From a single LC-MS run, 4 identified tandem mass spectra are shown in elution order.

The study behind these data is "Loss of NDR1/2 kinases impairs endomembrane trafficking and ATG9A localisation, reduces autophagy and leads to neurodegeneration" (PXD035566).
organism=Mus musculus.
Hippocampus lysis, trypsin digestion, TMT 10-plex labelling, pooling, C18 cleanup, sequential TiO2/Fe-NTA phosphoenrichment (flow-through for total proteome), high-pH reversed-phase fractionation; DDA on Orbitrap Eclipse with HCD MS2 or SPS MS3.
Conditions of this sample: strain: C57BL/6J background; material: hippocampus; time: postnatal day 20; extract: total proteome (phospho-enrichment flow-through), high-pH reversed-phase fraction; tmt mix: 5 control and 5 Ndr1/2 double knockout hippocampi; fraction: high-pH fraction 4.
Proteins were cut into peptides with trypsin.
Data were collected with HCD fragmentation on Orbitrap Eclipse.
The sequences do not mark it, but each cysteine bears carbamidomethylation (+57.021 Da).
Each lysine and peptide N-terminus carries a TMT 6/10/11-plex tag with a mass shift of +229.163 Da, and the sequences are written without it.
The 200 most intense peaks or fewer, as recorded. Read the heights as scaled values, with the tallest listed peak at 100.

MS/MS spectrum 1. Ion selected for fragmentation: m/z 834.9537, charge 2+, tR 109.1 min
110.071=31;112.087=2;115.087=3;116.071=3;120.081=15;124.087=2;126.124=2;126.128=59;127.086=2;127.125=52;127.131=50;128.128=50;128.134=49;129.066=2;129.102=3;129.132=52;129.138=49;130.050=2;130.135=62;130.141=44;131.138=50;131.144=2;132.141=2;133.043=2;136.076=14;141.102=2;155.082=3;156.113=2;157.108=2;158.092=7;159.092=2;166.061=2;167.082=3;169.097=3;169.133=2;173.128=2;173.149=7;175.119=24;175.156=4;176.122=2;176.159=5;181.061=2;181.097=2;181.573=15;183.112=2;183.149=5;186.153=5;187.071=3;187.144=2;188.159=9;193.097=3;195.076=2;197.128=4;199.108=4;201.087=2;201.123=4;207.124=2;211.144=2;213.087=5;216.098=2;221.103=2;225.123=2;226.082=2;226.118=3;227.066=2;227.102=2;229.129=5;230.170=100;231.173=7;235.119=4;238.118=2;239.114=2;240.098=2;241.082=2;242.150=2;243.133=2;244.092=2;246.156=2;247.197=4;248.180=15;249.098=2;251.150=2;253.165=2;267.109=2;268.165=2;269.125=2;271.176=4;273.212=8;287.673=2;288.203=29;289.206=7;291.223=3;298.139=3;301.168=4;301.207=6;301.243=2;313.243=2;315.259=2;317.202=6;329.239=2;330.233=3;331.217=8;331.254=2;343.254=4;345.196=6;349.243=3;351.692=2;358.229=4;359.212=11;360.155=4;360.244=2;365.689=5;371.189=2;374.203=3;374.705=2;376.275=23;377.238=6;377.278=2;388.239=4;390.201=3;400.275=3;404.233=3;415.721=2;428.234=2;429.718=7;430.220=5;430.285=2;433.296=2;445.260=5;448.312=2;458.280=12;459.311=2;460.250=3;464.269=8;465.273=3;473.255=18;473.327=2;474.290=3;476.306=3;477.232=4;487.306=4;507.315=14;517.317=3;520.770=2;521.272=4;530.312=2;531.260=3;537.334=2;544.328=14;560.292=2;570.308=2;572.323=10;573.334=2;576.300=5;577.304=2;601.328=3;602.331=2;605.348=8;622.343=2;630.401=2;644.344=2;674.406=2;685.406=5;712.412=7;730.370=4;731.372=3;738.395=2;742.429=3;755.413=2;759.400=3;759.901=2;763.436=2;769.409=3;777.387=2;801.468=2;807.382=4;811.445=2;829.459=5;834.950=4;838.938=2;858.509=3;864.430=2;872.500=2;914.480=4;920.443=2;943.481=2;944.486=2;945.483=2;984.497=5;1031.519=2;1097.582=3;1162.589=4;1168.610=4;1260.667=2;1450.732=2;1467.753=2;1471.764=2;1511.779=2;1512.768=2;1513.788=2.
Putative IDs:
1. ENVLGSAFDMK, probability 0.99
Precursor mass error: -1.8 ppm
Intensity explained: 57%
Protein's organism: Mus musculus
Observed mass: 1667.893 Da
Fragment annotation:
120.081 → imm F
126.124 → reporter
126.128 → reporter
127.125 → reporter
127.131 → reporter
128.128 → reporter
128.134 → reporter
129.132 → reporter
129.138 → reporter
130.135 → reporter
130.141 → reporter
131.138 → reporter
131.144 → reporter
132.141 → reporter isotope
216.098 → GSA internal
230.170 → tag ion
231.173 → tag ion isotope
331.217 → a1+
359.212 → b1+
376.275 → y1+
377.278 → y1+ isotope
445.260 → a2+
473.255 → b2+
507.315 → y2+
544.328 → a3+
572.323 → b3+
622.343 → y3+
685.406 → b4+
742.429 → b5+
769.409 → y4+
801.468 → a6+
811.445 → b6-H2O+
829.459 → b6+
834.950 → p++
984.497 → y7+
1097.582 → y8+
1162.589 → b9+

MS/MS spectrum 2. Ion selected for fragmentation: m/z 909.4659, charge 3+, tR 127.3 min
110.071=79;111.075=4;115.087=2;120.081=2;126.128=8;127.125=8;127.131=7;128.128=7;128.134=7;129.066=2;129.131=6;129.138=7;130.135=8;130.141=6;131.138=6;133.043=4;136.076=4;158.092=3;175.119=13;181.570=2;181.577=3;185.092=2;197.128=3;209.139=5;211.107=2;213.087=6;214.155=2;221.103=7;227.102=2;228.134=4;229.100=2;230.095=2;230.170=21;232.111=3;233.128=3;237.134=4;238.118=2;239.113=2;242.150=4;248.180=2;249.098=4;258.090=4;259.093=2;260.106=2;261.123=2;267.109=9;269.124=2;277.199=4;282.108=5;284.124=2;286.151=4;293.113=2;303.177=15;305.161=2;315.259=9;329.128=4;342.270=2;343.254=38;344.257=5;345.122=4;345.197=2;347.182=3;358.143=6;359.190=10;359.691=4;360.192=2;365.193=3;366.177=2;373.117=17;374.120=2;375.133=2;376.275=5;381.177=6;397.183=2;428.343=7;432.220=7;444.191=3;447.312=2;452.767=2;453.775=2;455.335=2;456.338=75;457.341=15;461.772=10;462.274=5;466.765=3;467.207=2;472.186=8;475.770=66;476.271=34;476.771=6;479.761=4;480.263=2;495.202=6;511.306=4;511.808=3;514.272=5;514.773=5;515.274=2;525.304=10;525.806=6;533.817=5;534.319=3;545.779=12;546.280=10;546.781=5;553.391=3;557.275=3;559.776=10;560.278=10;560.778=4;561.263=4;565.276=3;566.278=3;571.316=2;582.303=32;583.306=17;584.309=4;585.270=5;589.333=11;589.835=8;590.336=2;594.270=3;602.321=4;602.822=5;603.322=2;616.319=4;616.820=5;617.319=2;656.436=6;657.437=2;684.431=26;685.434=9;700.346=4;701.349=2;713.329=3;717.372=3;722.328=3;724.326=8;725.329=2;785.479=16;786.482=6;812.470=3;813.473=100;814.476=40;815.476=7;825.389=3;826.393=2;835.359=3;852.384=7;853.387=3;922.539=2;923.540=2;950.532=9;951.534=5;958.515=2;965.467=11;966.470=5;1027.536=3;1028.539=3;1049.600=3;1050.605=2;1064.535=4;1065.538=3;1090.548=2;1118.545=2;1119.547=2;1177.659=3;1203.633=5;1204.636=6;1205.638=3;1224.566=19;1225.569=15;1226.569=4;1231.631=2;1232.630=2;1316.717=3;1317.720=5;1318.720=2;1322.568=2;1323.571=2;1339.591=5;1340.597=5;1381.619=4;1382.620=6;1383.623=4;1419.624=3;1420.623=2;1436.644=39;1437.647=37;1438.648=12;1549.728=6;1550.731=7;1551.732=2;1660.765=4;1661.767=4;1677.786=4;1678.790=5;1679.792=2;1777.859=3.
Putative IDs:
1. LIPMEHVQLPDCVLQYEEQR, probability 0.99
Precursor mass error: -0.4 ppm
Intensity explained: 75%
Protein's organism: Mus musculus
Observed mass: 2725.376 Da
Fragment annotation:
110.071 → imm H
111.075 → imm H isotope
126.128 → reporter
127.125 → reporter
127.131 → reporter
128.128 → reporter
128.134 → reporter
129.131 → reporter
129.138 → reporter
130.135 → reporter
130.141 → reporter
131.138 → reporter
133.043 → imm C(cam)
136.076 → imm Y
158.092 → y1-NH3+
175.119 → y1+
185.092 → PD-CO internal
209.139 → HV-CO internal
213.087 → PD internal
214.155 → QL-CO internal
228.134 → VQ internal
229.100 → PM internal
230.170 → tag ion
232.111 → CV-CO internal
237.134 → HV internal
239.113 → EH-CO internal
242.150 → QL internal
249.098 → EH-H2O internal
259.093 → EE internal
260.106 → CV internal
267.109 → EH internal
286.151 → y2-NH3+
293.113 → YE internal
303.177 → y2+
315.259 → a1+
343.254 → b1+
344.257 → b1+ isotope
358.143 → PME internal
365.193 → HVQ internal
366.177 → EHV internal
373.117 → PDC internal
374.120 → PDC internal isotope
375.133 → DCV internal
428.343 → a2+
432.220 → y3+
456.338 → b2+
457.341 → b2+ isotope
466.765 → b6-H2O++
472.186 → PDCV internal
475.770 → b6++
476.271 → b6++ isotope
476.771 → b6++ 2nd isotope
495.202 → PMEH internal
525.304 → b7++
525.806 → b7++ isotope
553.391 → b3+
561.263 → y4+
585.270 → PDCVL internal
589.333 → b8++
589.835 → b8++ isotope
590.336 → b8++ 2nd isotope
594.270 → PMEHV internal
656.436 → a4+
657.437 → a4+ isotope
684.431 → b4+
685.434 → b4+ isotope
713.329 → PDCVLQ internal
722.328 → PMEHVQ internal
724.326 → y5+
725.329 → y5+ isotope
785.479 → a5+
786.482 → a5+ isotope
813.473 → b5+
814.476 → b5+ isotope
815.476 → b5+ 2nd isotope
835.359 → y6-NH3+
852.384 → y6+
853.387 → y6+ isotope
922.539 → a6+
923.540 → a6+ isotope
950.532 → b6+
951.534 → b6+ isotope
965.467 → y7+
966.470 → y7+ isotope
1049.600 → b7+
1050.605 → b7+ isotope
1064.535 → y8+
1065.538 → y8+ isotope
1177.659 → b8+
1224.566 → y9+
1225.569 → y9+ isotope
1226.569 → y9+ 2nd isotope
1322.568 → y10-NH3+
1323.571 → y10-NH3+ isotope
1339.591 → y10+
1340.597 → y10+ isotope
1419.624 → y11-NH3+
1420.623 → y11-NH3+ isotope
1436.644 → y11+
1437.647 → y11+ isotope
1438.648 → y11+ 2nd isotope
1549.728 → y12+
1550.731 → y12+ isotope
1551.732 → y12+ 2nd isotope
1660.765 → y13-NH3+
1661.767 → y13-NH3+ isotope
1677.786 → y13+
1678.790 → y13+ isotope
1679.792 → y13+ 2nd isotope

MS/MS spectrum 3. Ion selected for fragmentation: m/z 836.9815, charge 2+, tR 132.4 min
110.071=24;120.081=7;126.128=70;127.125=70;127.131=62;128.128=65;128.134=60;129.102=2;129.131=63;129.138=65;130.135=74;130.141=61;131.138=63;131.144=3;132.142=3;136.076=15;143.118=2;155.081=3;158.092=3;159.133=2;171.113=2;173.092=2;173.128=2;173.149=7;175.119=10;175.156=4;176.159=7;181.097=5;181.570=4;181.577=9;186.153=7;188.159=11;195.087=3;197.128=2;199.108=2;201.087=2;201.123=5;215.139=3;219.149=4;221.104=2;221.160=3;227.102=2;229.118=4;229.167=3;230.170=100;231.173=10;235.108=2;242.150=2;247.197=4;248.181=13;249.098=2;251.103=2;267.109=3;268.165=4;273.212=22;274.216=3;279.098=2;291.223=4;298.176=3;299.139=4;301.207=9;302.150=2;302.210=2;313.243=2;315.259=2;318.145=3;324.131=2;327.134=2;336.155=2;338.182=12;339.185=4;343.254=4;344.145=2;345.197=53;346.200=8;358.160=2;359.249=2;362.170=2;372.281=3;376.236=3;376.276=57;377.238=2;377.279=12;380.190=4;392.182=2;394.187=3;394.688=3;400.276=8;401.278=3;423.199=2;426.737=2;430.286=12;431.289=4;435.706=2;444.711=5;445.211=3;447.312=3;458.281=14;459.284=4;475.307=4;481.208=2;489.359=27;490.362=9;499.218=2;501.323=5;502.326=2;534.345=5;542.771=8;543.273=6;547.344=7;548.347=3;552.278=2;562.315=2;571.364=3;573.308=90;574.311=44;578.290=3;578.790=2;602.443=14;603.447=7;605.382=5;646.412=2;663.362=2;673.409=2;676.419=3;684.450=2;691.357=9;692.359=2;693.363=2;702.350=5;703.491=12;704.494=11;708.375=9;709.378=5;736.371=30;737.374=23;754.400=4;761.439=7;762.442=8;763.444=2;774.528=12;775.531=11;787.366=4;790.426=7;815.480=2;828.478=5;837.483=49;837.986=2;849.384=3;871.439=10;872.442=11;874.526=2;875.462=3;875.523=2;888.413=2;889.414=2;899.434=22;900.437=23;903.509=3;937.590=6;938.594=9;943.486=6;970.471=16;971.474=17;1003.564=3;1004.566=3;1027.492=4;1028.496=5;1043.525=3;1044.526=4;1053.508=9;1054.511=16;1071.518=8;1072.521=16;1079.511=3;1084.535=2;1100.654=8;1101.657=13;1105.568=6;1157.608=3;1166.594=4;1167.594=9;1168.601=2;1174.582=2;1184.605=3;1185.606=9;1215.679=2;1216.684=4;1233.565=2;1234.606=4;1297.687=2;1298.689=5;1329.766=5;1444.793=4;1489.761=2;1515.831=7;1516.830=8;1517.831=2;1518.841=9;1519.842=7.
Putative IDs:
1. DLDYYATLLK, probability 0.99
Precursor mass error: -0.3 ppm
Intensity explained: 67%
Protein's organism: Mus musculus
Observed mass: 1671.948 Da
Fragment annotation:
126.128 → reporter
127.125 → reporter
127.131 → reporter
128.128 → reporter
128.134 → reporter
129.131 → reporter
129.138 → reporter
130.135 → reporter
130.141 → reporter
131.138 → reporter
131.144 → reporter
132.142 → reporter isotope
136.076 → imm Y
230.170 → tag ion
231.173 → tag ion isotope
318.145 → YAT-H2O internal
336.155 → YAT internal
345.197 → b1+
346.200 → b1+ isotope
359.249 → y1-NH3+
376.276 → y1+
377.279 → y1+ isotope
392.182 → LDY internal
430.286 → a2+
431.289 → a2+ isotope
458.281 → b2+
459.284 → b2+ isotope
489.359 → y2+
490.362 → y2+ isotope
499.218 → YYAT internal
573.308 → b3+
574.311 → b3+ isotope
602.443 → y3+
603.447 → y3+ isotope
703.491 → y4+
704.494 → y4+ isotope
708.375 → a4+
709.378 → a4+ isotope
736.371 → b4+
737.374 → b4+ isotope
774.528 → y5+
775.531 → y5+ isotope
871.439 → a5+
899.434 → b5+
900.437 → b5+ isotope
937.590 → y6+
970.471 → b6+
971.474 → b6+ isotope
1043.525 → a7+
1053.508 → b7-H2O+
1071.518 → b7+
1100.654 → y7+
1166.594 → b8-H2O+
1184.605 → b8+
1215.679 → y8+
1297.687 → b9+

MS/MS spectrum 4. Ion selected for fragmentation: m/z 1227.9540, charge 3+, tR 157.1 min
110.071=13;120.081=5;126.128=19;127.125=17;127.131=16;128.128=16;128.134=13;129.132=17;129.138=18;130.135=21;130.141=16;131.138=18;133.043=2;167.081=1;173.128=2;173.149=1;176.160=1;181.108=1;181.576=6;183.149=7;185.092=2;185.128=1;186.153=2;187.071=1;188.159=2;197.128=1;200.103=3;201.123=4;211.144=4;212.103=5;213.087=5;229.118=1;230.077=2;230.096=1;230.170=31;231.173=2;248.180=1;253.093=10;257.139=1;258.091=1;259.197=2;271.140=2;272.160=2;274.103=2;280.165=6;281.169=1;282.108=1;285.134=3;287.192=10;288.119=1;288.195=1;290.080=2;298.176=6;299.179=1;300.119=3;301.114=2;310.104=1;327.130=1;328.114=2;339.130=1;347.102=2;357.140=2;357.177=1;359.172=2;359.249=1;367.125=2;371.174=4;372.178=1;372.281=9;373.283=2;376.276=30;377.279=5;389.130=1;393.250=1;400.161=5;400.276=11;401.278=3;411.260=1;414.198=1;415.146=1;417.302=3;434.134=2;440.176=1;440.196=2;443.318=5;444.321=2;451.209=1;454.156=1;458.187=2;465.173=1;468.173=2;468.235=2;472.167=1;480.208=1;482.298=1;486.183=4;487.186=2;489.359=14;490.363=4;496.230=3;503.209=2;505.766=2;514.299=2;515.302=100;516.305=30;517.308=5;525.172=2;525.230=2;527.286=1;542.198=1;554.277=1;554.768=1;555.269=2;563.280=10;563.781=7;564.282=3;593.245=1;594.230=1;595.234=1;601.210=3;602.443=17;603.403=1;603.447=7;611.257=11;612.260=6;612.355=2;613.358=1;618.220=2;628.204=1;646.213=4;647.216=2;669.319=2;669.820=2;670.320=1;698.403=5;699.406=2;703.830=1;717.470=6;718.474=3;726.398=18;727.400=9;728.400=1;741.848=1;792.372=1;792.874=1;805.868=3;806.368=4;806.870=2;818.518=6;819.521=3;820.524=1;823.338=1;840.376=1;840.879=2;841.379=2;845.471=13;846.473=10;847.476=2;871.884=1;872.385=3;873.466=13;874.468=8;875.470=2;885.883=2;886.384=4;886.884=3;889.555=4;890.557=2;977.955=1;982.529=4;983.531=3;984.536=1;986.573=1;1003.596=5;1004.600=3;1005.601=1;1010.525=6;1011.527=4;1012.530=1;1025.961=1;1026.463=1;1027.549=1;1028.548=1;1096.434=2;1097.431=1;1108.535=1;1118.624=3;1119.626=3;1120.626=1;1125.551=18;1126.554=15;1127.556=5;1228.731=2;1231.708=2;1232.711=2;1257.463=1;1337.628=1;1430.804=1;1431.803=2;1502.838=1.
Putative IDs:
1. GLDPNFHDPDSGECPLSLAAQLDNATDLLK, probability 0.99
Precursor mass error: +0.1 ppm
Intensity explained: 90%
Protein's organism: Mus musculus
Observed mass: 3680.840 Da
Fragment annotation:
110.071 → imm H
120.081 → imm F
126.128 → reporter
127.125 → reporter
127.131 → reporter
128.128 → reporter
128.134 → reporter
129.132 → reporter
129.138 → reporter
130.135 → reporter
130.141 → reporter
131.138 → reporter
133.043 → imm C(cam)
173.128 → LS-CO internal
183.149 → PL-CO internal
185.092 → DP-CO internal
185.128 → LA internal
187.071 → GE internal
200.103 → AQ internal
201.123 → LS internal
211.144 → PL internal
212.103 → PN internal
213.087 → DP internal
229.118 → LD internal
230.077 → DN internal
230.096 → CP-CO internal
230.170 → tag ion
231.173 → tag ion isotope
253.093 → HD internal
257.139 → FH-CO internal
258.091 → CP internal
259.197 → a1+
271.140 → AAQ internal
272.160 → SLA internal
274.103 → SGE internal
280.165 → PLS-H2O internal
281.169 → PLS-H2O internal isotope
282.108 → PDS-H2O internal
285.134 → FH internal
287.192 → b1+
288.119 → ATD internal
288.195 → b1+ isotope
290.080 → EC internal
298.176 → PLS internal
299.179 → PLS internal isotope
300.119 → PDS internal
301.114 → DNA internal
327.130 → DPN internal
328.114 → DPD internal
347.102 → GEC internal
357.140 → PDSG internal
357.177 → QLD internal
359.172 → PNF internal
359.249 → y1-NH3+
371.174 → CPL internal
372.178 → CPL internal isotope
372.281 → a2+
373.283 → a2+ isotope
376.276 → y1+
377.279 → y1+ isotope
389.130 → DSGE internal
400.161 → FHD internal
400.276 → b2+
401.278 → b2+ isotope
411.260 → PLSL internal
414.198 → LDNA internal
415.146 → DPDS internal
434.134 → SGEC internal
465.173 → HDPD internal
482.298 → PLSLA internal
486.183 → PDSGE internal
487.186 → PDSGE internal isotope
489.359 → y2+
490.363 → y2+ isotope
496.230 → PNFH internal
505.766 → b7++
515.302 → b3+
516.305 → b3+ isotope
517.308 → b3+ 2nd isotope
554.277 → b8-H2O++
554.768 → b8-NH3++
555.269 → b8-NH3++ isotope
563.280 → b8++
563.781 → b8++ isotope
564.282 → b8++ 2nd isotope
602.443 → y3+
603.447 → y3+ isotope
611.257 → PNFHD internal
612.260 → PNFHD internal isotope
612.355 → b4+
613.358 → b4+ isotope
646.213 → PDSGEC internal
647.216 → PDSGEC internal isotope
669.319 → b10++
669.820 → b10++ isotope
670.320 → b10++ 2nd isotope
698.403 → a5+
699.406 → a5+ isotope
703.830 → b11-H2O++
717.470 → y4+
718.474 → y4+ isotope
726.398 → b5+
727.400 → b5+ isotope
728.400 → b5+ 2nd isotope
805.868 → b13++
806.368 → b13++ isotope
806.870 → b13++ 2nd isotope
818.518 → y5+
819.521 → y5+ isotope
820.524 → y5+ 2nd isotope
845.471 → a6+
846.473 → a6+ isotope
847.476 → a6+ 2nd isotope
873.466 → b6+
874.468 → b6+ isotope
875.470 → b6+ 2nd isotope
885.883 → b14++
889.555 → y6+
890.557 → y6+ isotope
982.529 → a7+
983.531 → a7+ isotope
984.536 → a7+ 2nd isotope
986.573 → y7-NH3+
1003.596 → y7+
1004.600 → y7+ isotope
1005.601 → y7+ 2nd isotope
1010.525 → b7+
1011.527 → b7+ isotope
1012.530 → b7+ 2nd isotope
1025.961 → b17-NH3++
1026.463 → b17-NH3++ isotope
1108.535 → b8-NH3+
1118.624 → y8+
1119.626 → y8+ isotope
1120.626 → y8+ 2nd isotope
1125.551 → b8+
1126.554 → b8+ isotope
1127.556 → b8+ 2nd isotope
1231.708 → y9+
1232.711 → y9+ isotope
1337.628 → b10+
1430.804 → y11+
1431.803 → y11+ isotope